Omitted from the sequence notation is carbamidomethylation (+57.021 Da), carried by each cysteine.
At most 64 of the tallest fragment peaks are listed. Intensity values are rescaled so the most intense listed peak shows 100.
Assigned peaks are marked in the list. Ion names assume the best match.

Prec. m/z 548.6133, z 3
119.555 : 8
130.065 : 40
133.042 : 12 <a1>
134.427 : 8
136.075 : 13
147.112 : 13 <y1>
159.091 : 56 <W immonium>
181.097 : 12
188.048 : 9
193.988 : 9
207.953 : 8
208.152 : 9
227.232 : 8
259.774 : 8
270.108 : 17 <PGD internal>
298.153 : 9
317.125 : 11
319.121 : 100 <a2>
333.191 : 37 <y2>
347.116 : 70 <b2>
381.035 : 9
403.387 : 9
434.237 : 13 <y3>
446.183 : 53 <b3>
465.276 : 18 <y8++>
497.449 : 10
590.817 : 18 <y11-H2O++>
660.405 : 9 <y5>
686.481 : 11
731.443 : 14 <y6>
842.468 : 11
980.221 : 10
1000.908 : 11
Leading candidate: CWVPGDPTAILTWK
Reliability: confident
Could also be: none
PTMs: only the fixed ones | Molecular formula: C77H114N18O20S | Cleavages seen: 8 of 13 | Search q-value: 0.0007 | Order taken from the database: C1-W2, P4-D6, P7-T8

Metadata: The sample was sourced from Brugia malayi. Experimental condition: material: whole worms; time: adult female; treatment: PNGase F deglycosylation in 18O water; extract: total tryptic peptides (no enrichment). The proteins had been digested by trypsin. Instrument: Q Exactive, HCD.